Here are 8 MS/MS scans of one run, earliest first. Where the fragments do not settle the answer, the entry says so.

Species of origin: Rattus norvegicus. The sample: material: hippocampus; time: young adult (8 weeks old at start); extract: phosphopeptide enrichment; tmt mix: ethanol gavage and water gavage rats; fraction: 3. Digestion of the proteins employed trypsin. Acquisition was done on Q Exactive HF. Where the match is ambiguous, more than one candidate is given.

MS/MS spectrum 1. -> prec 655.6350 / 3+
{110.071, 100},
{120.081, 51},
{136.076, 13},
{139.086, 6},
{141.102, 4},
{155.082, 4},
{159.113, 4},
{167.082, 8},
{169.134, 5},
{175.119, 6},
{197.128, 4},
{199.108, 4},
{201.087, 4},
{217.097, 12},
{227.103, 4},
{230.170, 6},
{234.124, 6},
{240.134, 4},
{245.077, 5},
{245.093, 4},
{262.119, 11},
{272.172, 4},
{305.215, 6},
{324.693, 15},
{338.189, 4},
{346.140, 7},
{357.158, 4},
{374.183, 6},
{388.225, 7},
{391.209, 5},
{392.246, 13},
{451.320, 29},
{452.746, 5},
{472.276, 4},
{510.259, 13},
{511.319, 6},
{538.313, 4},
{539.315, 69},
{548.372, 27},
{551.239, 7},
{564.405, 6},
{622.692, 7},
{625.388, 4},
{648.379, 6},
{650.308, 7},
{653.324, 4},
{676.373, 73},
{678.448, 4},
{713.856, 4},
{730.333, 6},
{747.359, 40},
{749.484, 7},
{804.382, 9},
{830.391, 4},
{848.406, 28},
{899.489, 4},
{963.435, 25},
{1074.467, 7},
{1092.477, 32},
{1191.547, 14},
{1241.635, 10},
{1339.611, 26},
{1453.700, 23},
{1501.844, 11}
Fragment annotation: 110.071: H immonium | 120.081: F immonium | 169.134: PV-CO internal | 175.119: y1 | 197.128: PV internal | 199.108: TP internal | 245.077: ED internal | 305.215: intact tag | 357.158: PVC[+57.0215] internal | 374.183: y6-H3PO4²⁺ | 388.225: b4²⁺ | 391.209: y3-H3PO4 | 392.246: b1 | 452.746: b5²⁺ | 510.259: b6²⁺ | 511.319: a2 | 539.315: b2 | 551.239: y4-H3PO4 | 648.379: a3 | 650.308: y5-H3PO4 | 676.373: b3 | 747.359: y6-H3PO4 | 848.406: y7-H3PO4 | 963.435: y8-H3PO4 | 1092.477: y9-H3PO4 | 1191.547: y10-H3PO4
Best hit: [+304.2071]-SFHVEDTPVC[+57.0215]FS[+79.9663]R
Assignment confidence: 99%
Formula: C77[13C]7H127N20[15N]2O28PS
Intensity explained: 63%

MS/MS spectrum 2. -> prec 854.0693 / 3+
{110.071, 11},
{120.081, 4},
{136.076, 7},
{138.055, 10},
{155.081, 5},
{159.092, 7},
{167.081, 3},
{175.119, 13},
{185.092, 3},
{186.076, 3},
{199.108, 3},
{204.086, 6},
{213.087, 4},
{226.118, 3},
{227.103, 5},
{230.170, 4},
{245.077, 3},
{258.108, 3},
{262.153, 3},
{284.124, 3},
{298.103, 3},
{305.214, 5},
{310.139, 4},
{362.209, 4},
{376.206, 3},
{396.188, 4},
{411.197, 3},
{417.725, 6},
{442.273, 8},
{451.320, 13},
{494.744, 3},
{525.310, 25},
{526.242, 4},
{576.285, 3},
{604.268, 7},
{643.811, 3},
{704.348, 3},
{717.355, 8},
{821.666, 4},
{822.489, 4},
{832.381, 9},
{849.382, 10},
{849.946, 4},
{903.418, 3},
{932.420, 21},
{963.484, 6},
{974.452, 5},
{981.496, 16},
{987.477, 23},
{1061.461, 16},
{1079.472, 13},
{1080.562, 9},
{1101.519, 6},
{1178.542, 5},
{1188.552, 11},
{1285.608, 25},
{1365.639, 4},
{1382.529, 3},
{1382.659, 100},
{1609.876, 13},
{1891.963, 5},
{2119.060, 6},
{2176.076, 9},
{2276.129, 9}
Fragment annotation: 110.071: H immonium | 159.092: W immonium | 167.081: PS-H2O internal | 175.119: y1 | 185.092: PS internal | 199.108: PE-CO internal | 227.103: PE internal | 305.214: intact tag | 376.206: b4-H3PO4²⁺ | 396.188: PPSN internal | 442.273: b1 | 525.310: b2-H3PO4 | 526.242: NPWQ internal | 576.285: y4 | 704.348: y5 | 849.382: b4 | 932.420: b5-H2O | 981.496: b6-H3PO4 | 987.477: y7 | 1061.461: b6-H2O | 1079.472: b6 | 1080.562: b7-H3PO4 | 1101.519: y8 | 1178.542: b7 | 1188.552: y9 | 1285.608: y10 | 1365.639: y11-NH3 | 1382.659: y11
Best hit: [+304.2071]-HT[+79.9663]PETEVPPSNPWQNWTR
Assignment confidence: 99%
Formula: C105[13C]7H164N29[15N]2O36P
Intensity explained: 65%

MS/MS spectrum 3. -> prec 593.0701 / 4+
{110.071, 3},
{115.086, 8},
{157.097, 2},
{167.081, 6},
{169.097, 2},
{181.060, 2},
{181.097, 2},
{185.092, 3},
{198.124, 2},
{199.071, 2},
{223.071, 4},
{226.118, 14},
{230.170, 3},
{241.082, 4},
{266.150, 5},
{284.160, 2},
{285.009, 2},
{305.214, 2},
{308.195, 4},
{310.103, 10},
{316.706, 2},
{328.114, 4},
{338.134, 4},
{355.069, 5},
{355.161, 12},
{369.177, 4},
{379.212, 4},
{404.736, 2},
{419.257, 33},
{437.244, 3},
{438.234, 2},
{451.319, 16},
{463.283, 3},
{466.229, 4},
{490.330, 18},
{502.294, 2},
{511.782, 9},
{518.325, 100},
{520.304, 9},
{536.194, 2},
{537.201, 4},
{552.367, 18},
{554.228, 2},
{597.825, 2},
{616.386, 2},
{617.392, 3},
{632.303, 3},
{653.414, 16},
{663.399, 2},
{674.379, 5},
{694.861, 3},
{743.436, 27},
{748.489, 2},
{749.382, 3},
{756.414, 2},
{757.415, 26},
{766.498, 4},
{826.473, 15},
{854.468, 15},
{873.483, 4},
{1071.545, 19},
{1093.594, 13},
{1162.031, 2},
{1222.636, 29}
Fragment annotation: 266.150: PPA internal | 284.160: PSV internal | 305.214: intact tag | 369.177: PAAE internal | 451.319: y1 | 463.283: b2 | 466.229: PPAAE internal | 502.294: b3-H2O | 520.304: b3 | 552.367: y2 | 653.414: y3 | 674.379: b5 | 748.489: y4-H2O | 757.415: b6-H3PO4 | 766.498: y4 | 854.468: b7-H3PO4 | 1093.594: b10-H3PO4 | 1222.636: b11-H3PO4
Best hit: [+304.2071]-ASGPGT[+79.9663]PPAAEPSVLTTK[+304.2071]
Assignment confidence: 99%
Formula: C89[13C]14H172N21[15N]4O35P
Intensity explained: 32%

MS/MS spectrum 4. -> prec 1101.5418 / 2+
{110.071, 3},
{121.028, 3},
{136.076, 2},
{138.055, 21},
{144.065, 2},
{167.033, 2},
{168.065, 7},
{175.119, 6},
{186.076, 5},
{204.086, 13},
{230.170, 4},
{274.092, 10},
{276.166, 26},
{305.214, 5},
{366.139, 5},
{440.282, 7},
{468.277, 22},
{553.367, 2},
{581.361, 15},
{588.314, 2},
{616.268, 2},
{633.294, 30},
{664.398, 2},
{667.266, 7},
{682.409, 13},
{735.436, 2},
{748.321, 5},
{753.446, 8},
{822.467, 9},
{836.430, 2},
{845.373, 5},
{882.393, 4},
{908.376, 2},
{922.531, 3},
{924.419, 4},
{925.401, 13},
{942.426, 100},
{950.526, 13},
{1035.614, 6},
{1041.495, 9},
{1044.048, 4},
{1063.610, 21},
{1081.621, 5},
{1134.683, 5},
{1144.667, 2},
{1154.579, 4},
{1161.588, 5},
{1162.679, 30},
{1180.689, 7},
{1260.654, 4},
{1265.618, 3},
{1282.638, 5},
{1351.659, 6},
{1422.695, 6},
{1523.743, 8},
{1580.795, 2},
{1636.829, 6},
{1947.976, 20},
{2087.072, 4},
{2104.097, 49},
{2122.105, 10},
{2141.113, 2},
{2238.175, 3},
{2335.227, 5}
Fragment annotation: 136.076: Y immonium | 175.119: y1 | 276.166: y2 | 305.214: intact tag | 440.282: a1 | 468.277: b1 | 553.367: a2 | 581.361: b2 | 616.268: y5-NH3 | 633.294: y5 | 664.398: b3-H2O | 667.266: PPDNQD internal | 682.409: b3 | 735.436: b4-H2O | 748.321: y6 | 753.446: b4 | 822.467: b5-H3PO4 | 845.373: y7 | 924.419: y8-H2O | 925.401: y8-NH3 | 942.426: y8 | 950.526: b6-H3PO4 | 1041.495: y9 | 1063.610: b7-H3PO4 | 1154.579: y10 | 1161.588: b7 | 1162.679: b8-H3PO4 | 1260.654: b8 | 1265.618: y11-NH3 | 1282.638: y11 | 1351.659: y12-H3PO4 | 1422.695: y13-H3PO4 | 1523.743: y14-H3PO4 | 1636.829: y15-H3PO4
Best hit: [+304.2071]-YLTAS[+79.9663]QLVPPDNQDTR
Assignment confidence: 99%
Formula: C86[13C]7H150N23[15N]2O34P
Intensity explained: 66%

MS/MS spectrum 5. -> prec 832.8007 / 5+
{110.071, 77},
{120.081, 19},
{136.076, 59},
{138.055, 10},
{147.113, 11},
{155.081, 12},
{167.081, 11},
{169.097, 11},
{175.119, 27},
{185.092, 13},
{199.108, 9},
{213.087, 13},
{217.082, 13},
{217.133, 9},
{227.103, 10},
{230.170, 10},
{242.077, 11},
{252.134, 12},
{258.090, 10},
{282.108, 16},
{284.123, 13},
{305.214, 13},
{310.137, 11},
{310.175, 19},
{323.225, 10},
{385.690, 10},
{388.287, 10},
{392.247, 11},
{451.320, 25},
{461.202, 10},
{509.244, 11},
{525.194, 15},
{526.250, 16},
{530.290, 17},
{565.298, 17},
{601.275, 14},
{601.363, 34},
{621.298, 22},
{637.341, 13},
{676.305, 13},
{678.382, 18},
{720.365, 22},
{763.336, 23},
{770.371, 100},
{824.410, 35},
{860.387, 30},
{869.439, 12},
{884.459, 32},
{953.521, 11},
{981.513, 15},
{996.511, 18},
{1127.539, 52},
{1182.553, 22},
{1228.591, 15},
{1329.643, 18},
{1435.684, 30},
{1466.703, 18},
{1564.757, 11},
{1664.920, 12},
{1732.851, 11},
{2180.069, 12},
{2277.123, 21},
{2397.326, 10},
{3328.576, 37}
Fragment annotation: 110.071: H immonium | 136.076: Y immonium | 175.119: y1 | 305.214: intact tag | 392.247: b1 | 601.275: y4-H2O | 621.298: b3-H3PO4 | 676.305: y5 | 720.365: b4-H3PO4 | 763.336: y6 | 860.387: y7 | 1127.539: y10 | 1228.591: y11 | 1329.643: y12 | 1466.703: y13 | 2180.069: y20 | 2277.123: y21
Best hit: [+304.2071]-SC[+57.0215]S[+79.9663]VTDTVAEQAHLPPPSVAYVHTTPGLPSGWEER
Assignment confidence: 80%
Close rivals: none of these 20%

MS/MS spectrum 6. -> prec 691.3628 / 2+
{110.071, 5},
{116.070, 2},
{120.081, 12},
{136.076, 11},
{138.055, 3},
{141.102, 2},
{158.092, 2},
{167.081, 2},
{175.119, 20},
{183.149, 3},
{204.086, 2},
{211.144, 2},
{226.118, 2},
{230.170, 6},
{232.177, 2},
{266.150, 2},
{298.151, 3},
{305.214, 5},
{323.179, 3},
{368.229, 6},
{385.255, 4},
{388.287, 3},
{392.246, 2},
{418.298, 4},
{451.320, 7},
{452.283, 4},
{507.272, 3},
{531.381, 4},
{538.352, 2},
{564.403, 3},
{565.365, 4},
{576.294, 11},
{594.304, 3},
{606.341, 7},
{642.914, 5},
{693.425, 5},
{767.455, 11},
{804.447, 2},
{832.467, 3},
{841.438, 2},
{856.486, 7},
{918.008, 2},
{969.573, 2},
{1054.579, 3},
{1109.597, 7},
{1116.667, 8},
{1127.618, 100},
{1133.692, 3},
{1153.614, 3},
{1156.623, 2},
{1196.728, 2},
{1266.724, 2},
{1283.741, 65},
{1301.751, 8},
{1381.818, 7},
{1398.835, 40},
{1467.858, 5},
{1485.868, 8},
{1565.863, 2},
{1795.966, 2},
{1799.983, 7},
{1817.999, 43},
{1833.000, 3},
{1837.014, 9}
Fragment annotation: 120.081: F immonium | 136.076: Y immonium | 158.092: y1-NH3 | 175.119: y1 | 305.214: intact tag | 452.283: b1 | 565.365: b2 | 693.425: b3 | 832.467: y7-H3PO4 | 856.486: b4 | 969.573: b5
Best hit: [+304.2071]-FIQYLAS[+79.9663]R
Assignment confidence: 90%
Formula: C55[13C]7H98N13[15N]2O18P
Intensity explained: 14%

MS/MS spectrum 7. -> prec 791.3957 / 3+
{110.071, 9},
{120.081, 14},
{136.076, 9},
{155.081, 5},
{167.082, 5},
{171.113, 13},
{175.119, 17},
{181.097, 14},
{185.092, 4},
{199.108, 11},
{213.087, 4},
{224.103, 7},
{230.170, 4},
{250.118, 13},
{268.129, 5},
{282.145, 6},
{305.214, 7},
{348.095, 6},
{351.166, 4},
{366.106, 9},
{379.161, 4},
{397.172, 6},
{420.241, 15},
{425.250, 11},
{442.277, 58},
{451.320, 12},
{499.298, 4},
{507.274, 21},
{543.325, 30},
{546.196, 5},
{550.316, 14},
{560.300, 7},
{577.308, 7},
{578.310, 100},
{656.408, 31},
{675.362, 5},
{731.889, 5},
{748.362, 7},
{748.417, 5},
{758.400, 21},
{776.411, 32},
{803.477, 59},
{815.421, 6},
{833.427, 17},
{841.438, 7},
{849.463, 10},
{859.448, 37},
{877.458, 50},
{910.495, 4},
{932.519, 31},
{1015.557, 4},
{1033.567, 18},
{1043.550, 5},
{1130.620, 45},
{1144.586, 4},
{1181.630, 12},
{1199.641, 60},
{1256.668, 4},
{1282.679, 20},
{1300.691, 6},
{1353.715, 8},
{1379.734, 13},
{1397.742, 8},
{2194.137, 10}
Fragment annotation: 120.081: F immonium | 155.081: PG internal | 171.113: GL internal | 175.119: y1 | 181.097: PT-H2O internal | 199.108: PT internal | 305.214: intact tag | 348.095: PTS[+79.9663]-H2O internal | 366.106: PTS[+79.9663] internal | 420.241: b1 | 425.250: y4-NH3 | 442.277: y4 | 507.274: b2 | 543.325: y5 | 550.316: a3 | 560.300: b3-H2O | 578.310: b3 | 656.408: y6 | 675.362: b4 | 748.362: y13²⁺ | 748.417: a5 | 758.400: b5-H2O | 776.411: b5 | 803.477: y7 | 849.463: a6 | 859.448: b6-H2O | 877.458: b6 | 932.519: y8 | 1015.557: y9-H2O | 1033.567: y9 | 1130.620: y10 | 1144.586: b9-H3PO4 | 1199.641: y11-H3PO4 | 1300.691: y12-H3PO4 | 1397.742: y13-H3PO4
Best hit: [+304.2071]-DSAPTTPTS[+79.9663]PTEFLTPGLR
Assignment confidence: 95%
Formula: C95[13C]7H164N23[15N]2O37P
Intensity explained: 78%

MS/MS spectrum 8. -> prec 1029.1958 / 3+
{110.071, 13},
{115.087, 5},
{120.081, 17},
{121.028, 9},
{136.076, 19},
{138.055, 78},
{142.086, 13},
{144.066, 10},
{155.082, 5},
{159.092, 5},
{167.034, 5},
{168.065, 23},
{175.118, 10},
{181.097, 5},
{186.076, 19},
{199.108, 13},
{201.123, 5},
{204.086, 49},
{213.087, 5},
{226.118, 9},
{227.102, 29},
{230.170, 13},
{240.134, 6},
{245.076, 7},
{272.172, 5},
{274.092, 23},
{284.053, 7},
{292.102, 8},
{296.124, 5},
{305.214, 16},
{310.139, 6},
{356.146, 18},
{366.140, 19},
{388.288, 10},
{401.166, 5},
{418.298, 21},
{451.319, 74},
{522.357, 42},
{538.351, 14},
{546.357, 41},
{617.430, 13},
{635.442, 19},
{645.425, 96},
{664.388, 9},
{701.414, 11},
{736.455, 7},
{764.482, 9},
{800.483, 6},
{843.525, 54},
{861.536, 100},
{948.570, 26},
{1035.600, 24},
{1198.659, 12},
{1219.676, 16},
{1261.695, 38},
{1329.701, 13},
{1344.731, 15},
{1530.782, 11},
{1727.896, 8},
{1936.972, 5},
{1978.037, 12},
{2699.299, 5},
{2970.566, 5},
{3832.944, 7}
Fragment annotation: 181.097: PT-H2O internal | 199.108: PT internal | 227.102: PE internal | 305.214: intact tag | 356.146: PEE internal | 401.166: PESS internal | 418.298: b1 | 451.319: y1 | 522.357: y2 | 546.357: b2 | 617.430: a3 | 635.442: y3 | 645.425: b3 | 764.482: y4 | 843.525: b5 | 861.536: y5 | 948.570: y6 | 1035.600: y7 | 1198.659: b8 | 1261.695: y9 | 1329.701: b9 | 1344.731: y10-H3PO4 | 1530.782: b11
Best hit: [+304.2071]-LQVPTPEEMSNLT[+79.9663]PESSPELAK[+304.2071]
Assignment confidence: 98%
Formula: C119[13C]14H220N27[15N]4O47PS
Intensity explained: 57%